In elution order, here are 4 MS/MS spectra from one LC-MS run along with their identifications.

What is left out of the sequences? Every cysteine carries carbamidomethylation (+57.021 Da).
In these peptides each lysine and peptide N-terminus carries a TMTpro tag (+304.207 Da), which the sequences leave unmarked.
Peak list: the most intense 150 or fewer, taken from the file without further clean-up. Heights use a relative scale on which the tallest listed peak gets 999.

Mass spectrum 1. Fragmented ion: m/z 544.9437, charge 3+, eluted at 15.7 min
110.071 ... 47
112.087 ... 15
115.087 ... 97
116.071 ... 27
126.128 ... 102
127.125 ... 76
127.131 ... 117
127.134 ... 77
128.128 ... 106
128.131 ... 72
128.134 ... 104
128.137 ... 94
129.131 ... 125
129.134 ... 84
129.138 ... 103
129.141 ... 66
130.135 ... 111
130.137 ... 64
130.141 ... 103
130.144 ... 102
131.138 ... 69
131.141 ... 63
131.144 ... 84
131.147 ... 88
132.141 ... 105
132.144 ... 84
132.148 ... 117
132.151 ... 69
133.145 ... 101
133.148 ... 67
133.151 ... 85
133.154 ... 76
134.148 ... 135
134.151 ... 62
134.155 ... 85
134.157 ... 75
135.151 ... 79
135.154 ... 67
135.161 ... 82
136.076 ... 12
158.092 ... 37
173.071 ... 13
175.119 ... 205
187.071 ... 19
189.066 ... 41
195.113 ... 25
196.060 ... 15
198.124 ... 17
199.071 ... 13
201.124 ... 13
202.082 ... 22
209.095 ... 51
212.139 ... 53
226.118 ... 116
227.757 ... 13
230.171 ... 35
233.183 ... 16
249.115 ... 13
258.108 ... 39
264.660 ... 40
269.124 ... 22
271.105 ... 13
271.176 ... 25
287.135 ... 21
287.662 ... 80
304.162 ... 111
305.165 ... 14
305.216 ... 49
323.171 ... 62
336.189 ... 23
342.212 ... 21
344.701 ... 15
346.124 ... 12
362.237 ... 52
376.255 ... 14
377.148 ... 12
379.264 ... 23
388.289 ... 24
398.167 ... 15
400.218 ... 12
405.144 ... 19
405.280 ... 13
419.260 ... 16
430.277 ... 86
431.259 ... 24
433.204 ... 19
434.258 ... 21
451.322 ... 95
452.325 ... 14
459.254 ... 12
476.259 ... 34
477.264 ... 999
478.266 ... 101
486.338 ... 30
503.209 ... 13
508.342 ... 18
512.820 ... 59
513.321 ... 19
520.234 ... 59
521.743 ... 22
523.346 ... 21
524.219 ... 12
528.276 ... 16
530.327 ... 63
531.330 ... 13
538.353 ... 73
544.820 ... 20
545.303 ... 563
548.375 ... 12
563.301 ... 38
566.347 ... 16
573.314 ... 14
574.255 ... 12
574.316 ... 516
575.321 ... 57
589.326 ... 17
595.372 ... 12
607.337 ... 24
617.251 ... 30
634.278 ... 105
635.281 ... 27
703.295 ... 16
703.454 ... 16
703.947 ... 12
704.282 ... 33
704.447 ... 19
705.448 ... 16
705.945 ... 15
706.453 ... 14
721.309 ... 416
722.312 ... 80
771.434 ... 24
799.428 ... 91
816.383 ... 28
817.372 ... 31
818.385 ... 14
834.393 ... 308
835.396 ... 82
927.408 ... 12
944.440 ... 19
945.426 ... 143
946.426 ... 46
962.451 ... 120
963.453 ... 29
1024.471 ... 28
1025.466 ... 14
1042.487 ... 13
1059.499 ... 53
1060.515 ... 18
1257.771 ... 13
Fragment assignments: R-NH3 immonium = 112.087 | reporter = 126.128 | reporter = 127.125 | reporter = 127.131 | reporter = 127.134 | reporter = 128.128 | reporter = 128.131 | reporter = 128.134 | reporter = 128.137 | reporter = 129.131 | reporter = 129.134 | reporter = 129.138 | reporter = 129.141 | reporter = 130.135 | reporter = 130.137 | reporter = 130.141 | reporter = 130.144 | reporter = 131.138 | reporter = 131.141 | reporter = 131.144 | reporter = 131.147 | reporter = 132.141 | reporter = 132.144 | reporter = 132.148 | reporter = 132.151 | reporter = 133.145 | reporter = 133.148 | reporter = 133.151 | reporter = 133.154 | reporter = 134.148 | reporter = 134.151 | reporter = 134.155 | reporter = 134.157 | reporter = 135.151 | reporter = 135.154 | reporter = 135.161 | y1-NH3 = 158.092 | y1 = 175.119 | PP internal = 195.113 | PQ-CO internal = 198.124 | LS internal = 201.124 | SN internal = 202.082 | PQ internal = 226.118 | y2-NH3 = 287.135 | y2 = 304.162 | y2 isotope = 305.165 | cleaved tag = 305.216 | PPQ internal = 323.171 | SEE internal = 346.124 | b1 = 362.237 | y3 = 433.204 | b2-H2O = 459.254 | b2 = 477.264 | b2 isotope = 478.266 | y4-NH3 = 503.209 | y4 = 520.234 | y9-NH3 2+ = 521.743 | b3 = 574.316 | b3 isotope = 575.321 | y5-NH3 = 617.251 | y5 = 634.278 | y5 isotope = 635.281 | y6-H2O = 703.295 | y6-NH3 = 704.282 | y6 = 721.309 | y6 isotope = 722.312 | a5 = 771.434 | b5 = 799.428 | y7-H2O = 816.383 | y7-NH3 = 817.372 | y7 = 834.393 | y7 isotope = 835.396 | y8-H2O = 944.440 | y8-NH3 = 945.426 | y8-NH3 isotope = 946.426 | y8 = 962.451 | y8 isotope = 963.453 | y9-NH3 = 1042.487 | y9 = 1059.499
Sequence: GDPPQLSNSEER
Assignment confidence: 99%
Alternatives: nothing close

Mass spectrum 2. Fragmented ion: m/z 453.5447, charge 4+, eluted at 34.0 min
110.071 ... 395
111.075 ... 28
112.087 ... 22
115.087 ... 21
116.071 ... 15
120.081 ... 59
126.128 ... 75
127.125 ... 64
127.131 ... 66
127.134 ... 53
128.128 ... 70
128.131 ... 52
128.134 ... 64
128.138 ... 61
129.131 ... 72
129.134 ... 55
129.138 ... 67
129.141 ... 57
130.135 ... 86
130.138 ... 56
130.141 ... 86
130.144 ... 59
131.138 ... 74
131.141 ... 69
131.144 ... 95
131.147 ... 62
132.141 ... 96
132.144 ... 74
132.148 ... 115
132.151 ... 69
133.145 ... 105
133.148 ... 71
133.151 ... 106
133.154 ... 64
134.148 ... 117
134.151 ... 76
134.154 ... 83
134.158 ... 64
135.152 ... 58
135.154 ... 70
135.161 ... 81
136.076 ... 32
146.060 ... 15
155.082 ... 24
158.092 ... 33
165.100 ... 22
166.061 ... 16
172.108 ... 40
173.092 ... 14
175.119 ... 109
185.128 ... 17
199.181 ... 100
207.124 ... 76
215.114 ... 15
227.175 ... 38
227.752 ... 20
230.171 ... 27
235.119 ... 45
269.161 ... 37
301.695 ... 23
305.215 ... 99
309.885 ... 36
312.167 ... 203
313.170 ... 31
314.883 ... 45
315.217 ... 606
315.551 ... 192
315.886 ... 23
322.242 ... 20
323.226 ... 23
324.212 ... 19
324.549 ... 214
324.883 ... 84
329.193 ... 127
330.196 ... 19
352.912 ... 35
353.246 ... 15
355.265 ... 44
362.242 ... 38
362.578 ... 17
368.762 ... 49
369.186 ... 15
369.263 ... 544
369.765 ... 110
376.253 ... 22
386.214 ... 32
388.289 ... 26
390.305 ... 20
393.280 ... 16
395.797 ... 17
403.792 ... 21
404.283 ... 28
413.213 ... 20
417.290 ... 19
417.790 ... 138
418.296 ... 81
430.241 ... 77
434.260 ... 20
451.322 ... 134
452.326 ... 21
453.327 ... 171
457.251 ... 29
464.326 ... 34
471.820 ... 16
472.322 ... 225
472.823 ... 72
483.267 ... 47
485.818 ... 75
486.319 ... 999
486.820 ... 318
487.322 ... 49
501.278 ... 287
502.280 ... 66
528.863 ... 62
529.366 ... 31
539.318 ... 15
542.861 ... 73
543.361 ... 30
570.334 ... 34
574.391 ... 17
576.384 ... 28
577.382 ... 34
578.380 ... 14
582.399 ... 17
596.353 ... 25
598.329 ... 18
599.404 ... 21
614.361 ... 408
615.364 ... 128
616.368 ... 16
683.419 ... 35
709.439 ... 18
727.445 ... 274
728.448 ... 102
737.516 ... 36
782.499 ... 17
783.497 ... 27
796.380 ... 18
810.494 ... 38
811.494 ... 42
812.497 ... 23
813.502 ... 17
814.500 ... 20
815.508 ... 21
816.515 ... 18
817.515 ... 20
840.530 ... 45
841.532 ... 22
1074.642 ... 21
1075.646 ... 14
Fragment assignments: H immonium = 110.071 | H immonium isotope = 111.075 | R-NH3 immonium = 112.087 | reporter = 126.128 | reporter = 127.125 | reporter = 127.131 | reporter = 127.134 | reporter = 128.128 | reporter = 128.131 | reporter = 128.134 | reporter = 128.138 | reporter = 129.131 | reporter = 129.134 | reporter = 129.138 | reporter = 129.141 | reporter = 130.135 | reporter = 130.138 | reporter = 130.141 | reporter = 130.144 | reporter = 131.138 | reporter = 131.141 | reporter = 131.144 | reporter = 131.147 | reporter = 132.141 | reporter = 132.144 | reporter = 132.148 | reporter = 132.151 | reporter = 133.145 | reporter = 133.148 | reporter = 133.151 | reporter = 133.154 | reporter = 134.148 | reporter = 134.151 | reporter = 134.154 | reporter = 134.158 | reporter = 135.152 | reporter = 135.154 | reporter = 135.161 | PG internal = 155.082 | y1-NH3 = 158.092 | y3 2+ = 165.100 | AT internal = 173.092 | y1 = 175.119 | IA internal = 185.128 | II-CO internal = 199.181 | PH-CO internal = 207.124 | y2-NH3 = 215.114 | II internal = 227.175 | PH internal = 235.119 | cleaved tag = 305.215 | y3-NH3 = 312.167 | y3-NH3 isotope = 313.170 | b3 3+ = 324.549 | b3 3+ isotope = 324.883 | y3 = 329.193 | y3 isotope = 330.196 | b4 3+ = 362.242 | b4 3+ isotope = 362.578 | b1 2+ = 369.263 | b1 2+ isotope = 369.765 | y4-NH3 = 413.213 | b2 2+ = 417.790 | y4 = 430.241 | y5-H2O = 483.267 | b3 2+ = 486.319 | b3 2+ isotope = 486.820 | b3 2+ 2nd isotope = 487.322 | y5 = 501.278 | y5 isotope = 502.280 | b4 2+ = 542.861 | b4 2+ isotope = 543.361 | y6-H2O = 596.353 | b5 2+ = 599.404 | y6 = 614.361 | y6 isotope = 615.364 | y6 2nd isotope = 616.368 | y7-H2O = 709.439 | y7 = 727.445 | y7 isotope = 728.448 | b1 = 737.516 | y8 = 840.530 | y8 isotope = 841.532 | y10 = 1074.642 | y10 isotope = 1075.646
Sequence: KPHIIIATPGR
Assignment confidence: 99%
Alternatives: nothing close

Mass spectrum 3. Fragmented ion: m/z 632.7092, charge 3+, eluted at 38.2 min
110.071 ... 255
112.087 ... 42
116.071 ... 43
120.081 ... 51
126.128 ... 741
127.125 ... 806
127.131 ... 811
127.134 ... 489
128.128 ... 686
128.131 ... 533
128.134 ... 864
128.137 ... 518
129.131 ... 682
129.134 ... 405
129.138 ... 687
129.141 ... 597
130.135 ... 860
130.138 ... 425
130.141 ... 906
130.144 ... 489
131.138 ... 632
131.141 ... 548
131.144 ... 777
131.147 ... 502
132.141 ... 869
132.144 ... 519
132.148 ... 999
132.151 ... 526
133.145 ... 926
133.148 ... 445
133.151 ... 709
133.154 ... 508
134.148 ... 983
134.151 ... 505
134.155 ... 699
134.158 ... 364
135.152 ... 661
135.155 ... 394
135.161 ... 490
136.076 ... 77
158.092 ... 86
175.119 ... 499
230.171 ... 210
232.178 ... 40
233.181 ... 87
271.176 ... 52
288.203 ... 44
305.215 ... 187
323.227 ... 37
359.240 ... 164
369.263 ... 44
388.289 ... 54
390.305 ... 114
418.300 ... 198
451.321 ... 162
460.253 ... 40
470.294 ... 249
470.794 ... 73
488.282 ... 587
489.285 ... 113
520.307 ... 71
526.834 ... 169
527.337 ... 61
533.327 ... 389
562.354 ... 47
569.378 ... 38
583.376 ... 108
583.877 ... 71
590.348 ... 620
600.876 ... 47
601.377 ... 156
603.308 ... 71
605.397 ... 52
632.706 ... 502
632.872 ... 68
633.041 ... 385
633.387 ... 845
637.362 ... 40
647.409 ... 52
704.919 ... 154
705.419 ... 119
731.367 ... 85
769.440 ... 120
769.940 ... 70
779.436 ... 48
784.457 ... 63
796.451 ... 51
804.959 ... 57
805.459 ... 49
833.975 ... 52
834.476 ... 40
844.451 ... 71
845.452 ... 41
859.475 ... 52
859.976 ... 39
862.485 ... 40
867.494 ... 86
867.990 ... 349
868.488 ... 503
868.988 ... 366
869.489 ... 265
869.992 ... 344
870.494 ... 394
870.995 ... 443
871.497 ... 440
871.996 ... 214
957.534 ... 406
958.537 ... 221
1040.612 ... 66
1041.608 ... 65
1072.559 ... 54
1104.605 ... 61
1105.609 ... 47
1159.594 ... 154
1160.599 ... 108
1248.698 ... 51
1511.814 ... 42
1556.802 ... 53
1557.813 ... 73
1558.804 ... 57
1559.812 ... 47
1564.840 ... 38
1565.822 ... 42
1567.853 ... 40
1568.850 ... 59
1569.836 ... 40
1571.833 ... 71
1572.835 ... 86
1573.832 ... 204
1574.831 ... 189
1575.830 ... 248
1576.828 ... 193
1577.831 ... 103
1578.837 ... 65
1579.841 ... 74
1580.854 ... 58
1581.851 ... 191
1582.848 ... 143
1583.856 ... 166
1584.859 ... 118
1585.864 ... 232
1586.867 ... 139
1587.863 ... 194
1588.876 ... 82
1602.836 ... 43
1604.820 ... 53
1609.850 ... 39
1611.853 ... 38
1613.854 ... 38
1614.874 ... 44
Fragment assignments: R-NH3 immonium = 112.087 | reporter = 126.128 | reporter = 127.125 | reporter = 127.131 | reporter = 127.134 | reporter = 128.128 | reporter = 128.131 | reporter = 128.134 | reporter = 128.137 | reporter = 129.131 | reporter = 129.134 | reporter = 129.138 | reporter = 129.141 | reporter = 130.135 | reporter = 130.138 | reporter = 130.141 | reporter = 130.144 | reporter = 131.138 | reporter = 131.141 | reporter = 131.144 | reporter = 131.147 | reporter = 132.141 | reporter = 132.144 | reporter = 132.148 | reporter = 132.151 | reporter = 133.145 | reporter = 133.148 | reporter = 133.151 | reporter = 133.154 | reporter = 134.148 | reporter = 134.151 | reporter = 134.155 | reporter = 134.158 | reporter = 135.152 | reporter = 135.155 | reporter = 135.161 | y1-NH3 = 158.092 | y1 = 175.119 | y2-NH3 = 271.176 | y2 = 288.203 | cleaved tag = 305.215 | y3 = 359.240 | b1 2+ = 369.263 | b3 2+ = 470.294 | b3 2+ isotope = 470.794 | y4 = 488.282 | y4 isotope = 489.285 | b4 2+ = 526.834 | b4 2+ isotope = 527.337 | b5 2+ = 583.376 | b5 2+ isotope = 583.877 | y5 = 603.308 | parent 3+ = 632.706 | parent 3+ isotope = 633.041 | b6 2+ = 647.409 | b7 2+ = 704.919 | b7 2+ isotope = 705.419 | y6 = 731.367 | b8 2+ = 769.440 | b8 2+ isotope = 769.940 | b9-NH3 2+ = 796.451 | b9 2+ = 804.959 | b9 2+ isotope = 805.459 | y7 = 844.451 | y7 isotope = 845.452 | y8 = 957.534 | y8 isotope = 958.537 | y9 = 1072.559 | y10 = 1159.594 | y10 isotope = 1160.599
Sequence: KSDLIQDEALR
Assignment confidence: 99%
Alternatives: nothing close

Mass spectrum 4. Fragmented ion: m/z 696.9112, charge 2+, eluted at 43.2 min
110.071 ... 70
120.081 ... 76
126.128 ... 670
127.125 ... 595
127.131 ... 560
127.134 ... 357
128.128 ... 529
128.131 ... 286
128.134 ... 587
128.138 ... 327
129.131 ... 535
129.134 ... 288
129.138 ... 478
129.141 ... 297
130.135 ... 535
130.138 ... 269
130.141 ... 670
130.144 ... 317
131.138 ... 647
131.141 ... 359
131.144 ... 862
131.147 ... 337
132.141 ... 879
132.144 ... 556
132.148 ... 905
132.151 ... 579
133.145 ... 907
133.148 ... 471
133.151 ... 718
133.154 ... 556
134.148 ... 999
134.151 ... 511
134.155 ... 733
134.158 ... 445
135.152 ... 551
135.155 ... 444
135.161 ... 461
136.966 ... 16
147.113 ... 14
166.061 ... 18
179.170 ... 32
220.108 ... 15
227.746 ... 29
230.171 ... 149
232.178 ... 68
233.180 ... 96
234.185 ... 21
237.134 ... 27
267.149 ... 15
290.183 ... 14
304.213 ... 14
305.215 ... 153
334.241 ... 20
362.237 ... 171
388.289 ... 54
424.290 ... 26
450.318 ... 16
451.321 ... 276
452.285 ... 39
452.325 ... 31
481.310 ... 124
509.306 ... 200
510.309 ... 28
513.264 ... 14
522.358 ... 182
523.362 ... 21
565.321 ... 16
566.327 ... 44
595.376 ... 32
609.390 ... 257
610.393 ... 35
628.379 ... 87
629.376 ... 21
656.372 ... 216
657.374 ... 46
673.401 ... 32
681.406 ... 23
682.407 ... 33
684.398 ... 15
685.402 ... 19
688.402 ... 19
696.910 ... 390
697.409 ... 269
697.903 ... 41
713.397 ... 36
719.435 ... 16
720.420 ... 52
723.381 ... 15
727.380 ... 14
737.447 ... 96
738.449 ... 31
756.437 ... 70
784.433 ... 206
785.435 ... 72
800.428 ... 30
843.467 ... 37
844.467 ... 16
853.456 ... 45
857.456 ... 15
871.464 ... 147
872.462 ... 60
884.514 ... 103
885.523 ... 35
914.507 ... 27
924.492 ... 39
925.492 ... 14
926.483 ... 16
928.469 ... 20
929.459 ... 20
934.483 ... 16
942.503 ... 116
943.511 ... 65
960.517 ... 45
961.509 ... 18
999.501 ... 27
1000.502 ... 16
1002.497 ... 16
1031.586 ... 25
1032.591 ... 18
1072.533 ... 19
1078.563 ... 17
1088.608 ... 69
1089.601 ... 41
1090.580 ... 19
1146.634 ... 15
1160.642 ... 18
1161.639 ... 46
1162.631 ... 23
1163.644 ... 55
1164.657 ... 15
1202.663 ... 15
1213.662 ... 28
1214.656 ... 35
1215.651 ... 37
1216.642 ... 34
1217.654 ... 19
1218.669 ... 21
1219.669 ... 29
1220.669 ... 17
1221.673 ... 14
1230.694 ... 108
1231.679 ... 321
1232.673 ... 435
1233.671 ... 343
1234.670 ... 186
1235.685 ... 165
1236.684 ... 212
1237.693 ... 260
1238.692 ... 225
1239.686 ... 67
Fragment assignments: F immonium = 120.081 | reporter = 126.128 | reporter = 127.125 | reporter = 127.131 | reporter = 127.134 | reporter = 128.128 | reporter = 128.131 | reporter = 128.134 | reporter = 128.138 | reporter = 129.131 | reporter = 129.134 | reporter = 129.138 | reporter = 129.141 | reporter = 130.135 | reporter = 130.138 | reporter = 130.141 | reporter = 130.144 | reporter = 131.138 | reporter = 131.141 | reporter = 131.144 | reporter = 131.147 | reporter = 132.141 | reporter = 132.144 | reporter = 132.148 | reporter = 132.151 | reporter = 133.145 | reporter = 133.148 | reporter = 133.151 | reporter = 133.154 | reporter = 134.148 | reporter = 134.151 | reporter = 134.155 | reporter = 134.158 | reporter = 135.152 | reporter = 135.155 | reporter = 135.161 | cleaved tag = 305.215 | a1 = 334.241 | b1 = 362.237 | y1 = 451.321 | y1 isotope = 452.325 | a2 = 481.310 | b2 = 509.306 | b2 isotope = 510.309 | y2 = 522.358 | y2 isotope = 523.362 | y3 = 609.390 | y3 isotope = 610.393 | a3 = 628.379 | a3 isotope = 629.376 | b3 = 656.372 | b3 isotope = 657.374 | parent-NH3 2+ = 688.402 | parent 2+ = 696.910 | parent 2+ isotope = 697.409 | y4-H2O = 719.435 | y4-NH3 = 720.420 | y4 = 737.447 | y4 isotope = 738.449 | a4 = 756.437 | b4 = 784.433 | b4 isotope = 785.435 | a5 = 843.467 | a5 isotope = 844.467 | b5-H2O = 853.456 | b5 = 871.464 | b5 isotope = 872.462 | y5 = 884.514 | y5 isotope = 885.523 | a6 = 914.507 | b6-H2O = 924.492 | b6-H2O isotope = 925.492 | b6 = 942.503 | b6 isotope = 943.511 | y6 = 1031.586 | y6 isotope = 1032.591
Sequence: GFFQSAK
Assignment confidence: 99%
Alternatives: nothing close

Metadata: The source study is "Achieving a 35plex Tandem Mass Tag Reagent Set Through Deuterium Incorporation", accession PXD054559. The sample material stems from Homo sapiens. Conditions of this sample: material: cells. Cleaved with trypsin. Peptides were fragmented with HCD.